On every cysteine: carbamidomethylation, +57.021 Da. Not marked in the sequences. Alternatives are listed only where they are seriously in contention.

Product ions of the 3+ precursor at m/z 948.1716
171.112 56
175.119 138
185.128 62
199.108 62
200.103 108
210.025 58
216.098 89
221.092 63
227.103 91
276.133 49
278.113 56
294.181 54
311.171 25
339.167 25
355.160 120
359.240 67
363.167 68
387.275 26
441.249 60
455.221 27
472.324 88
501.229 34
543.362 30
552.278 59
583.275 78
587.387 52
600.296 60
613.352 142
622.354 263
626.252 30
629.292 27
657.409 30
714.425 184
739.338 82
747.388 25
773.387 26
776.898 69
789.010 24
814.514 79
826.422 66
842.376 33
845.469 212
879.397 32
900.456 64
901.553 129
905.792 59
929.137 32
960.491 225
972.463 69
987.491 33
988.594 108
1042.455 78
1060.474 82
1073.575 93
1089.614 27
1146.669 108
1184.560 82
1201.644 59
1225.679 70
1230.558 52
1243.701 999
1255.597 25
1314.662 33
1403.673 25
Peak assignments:
ion	m/z
y1 +R	175.119
y3 +IV	387.275
y5 +TV	587.387
y7 +VQ	814.514
y8 +S	901.553
y9 +S	988.594
y10 +T	1089.614
y11 +G	1146.669
y12 +P	1243.701
y12++	622.354
b2 +NT	216.098
b5 +DGL	501.229
b6 +V	600.296
b9 +MQL	972.463
y12-H2O	1225.679
y12-H2O++	613.352
b6-NH3	583.275
b8-NH3	842.376
b11-H2O	1184.560
b12-H2O	1255.597
int GL	171.112
Putative peptide: NTDGLVMQLETAVNIPGTSSVQTVIVR - firm
Mods: none
Formula: C121H208N34O42S
Theoretical neutral mass: 2841.4906 Da
Precursor error: +0.8 ppm
Explained intensity: 49%
Cleavages seen: 13 of 26
Organism: Salmo salar
Precursor neutral mass: 2841.493 Da
Residues the ladder does not order: N1-T2, D3-L5, M7-L9, E10-I15, V21-Q22, T23-V24, I25-V26

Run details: This one is from Salmo salar. The sample: material: blood plasma. Digestion was done with trypsin. Instrument | Q Exactive.